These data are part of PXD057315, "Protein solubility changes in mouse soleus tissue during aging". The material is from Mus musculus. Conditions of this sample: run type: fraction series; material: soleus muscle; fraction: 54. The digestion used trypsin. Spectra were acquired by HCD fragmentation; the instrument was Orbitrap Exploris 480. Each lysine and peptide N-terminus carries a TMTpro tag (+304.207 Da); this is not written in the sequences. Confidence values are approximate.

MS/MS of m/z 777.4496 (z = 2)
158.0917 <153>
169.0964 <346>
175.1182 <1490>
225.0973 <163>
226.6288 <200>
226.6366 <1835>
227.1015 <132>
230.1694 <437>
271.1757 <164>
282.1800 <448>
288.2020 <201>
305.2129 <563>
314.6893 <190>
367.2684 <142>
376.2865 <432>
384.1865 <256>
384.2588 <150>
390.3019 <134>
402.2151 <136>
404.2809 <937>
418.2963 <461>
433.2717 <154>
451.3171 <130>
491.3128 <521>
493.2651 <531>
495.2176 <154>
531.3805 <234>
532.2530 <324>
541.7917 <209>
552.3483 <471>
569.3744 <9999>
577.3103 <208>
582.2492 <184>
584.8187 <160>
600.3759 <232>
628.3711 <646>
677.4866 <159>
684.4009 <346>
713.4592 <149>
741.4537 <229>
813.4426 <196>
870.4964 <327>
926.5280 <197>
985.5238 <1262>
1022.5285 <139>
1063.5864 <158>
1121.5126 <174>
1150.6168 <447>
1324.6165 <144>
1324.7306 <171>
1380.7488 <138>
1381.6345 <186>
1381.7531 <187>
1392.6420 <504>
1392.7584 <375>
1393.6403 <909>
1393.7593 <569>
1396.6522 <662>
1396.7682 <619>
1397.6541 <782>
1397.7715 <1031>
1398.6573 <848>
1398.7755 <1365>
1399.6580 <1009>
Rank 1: VSHIEDPALIR
Estimated confidence: high, 99%
PTMs: only the fixed ones; Chemical formula: C63[13C]7H117N17[15N]2O20; Source protein: NADH dehydrogenase [ubiquinone] 1 beta subcomplex subunit 4 (Ndufb4, Q9CQC7); Observed mass: 1552.885 Da
Annotation:
y5	569.3744
y1	175.1182
b6	985.5238
b1	404.2809
b3	628.3711
tag ion	305.2129
b6^2+	493.2651
b2	491.3128
y5-NH3	552.3483
internal-PAL	282.1800
y10	1150.6168
a1	376.2865
internal-PA	169.0964
y6	684.4009
b5	870.4964
a3	600.3759
b4	741.4537
b7^2+	541.7917
b8^2+	577.3103
y2	288.2020
y8	926.5280
y7	813.4426
y2-NH3	271.1757
internal-SH	225.0973
y9	1063.5864
internal-HIED	495.2176
y1-NH3	158.0917
y3-NH3	384.2588
a4	713.4592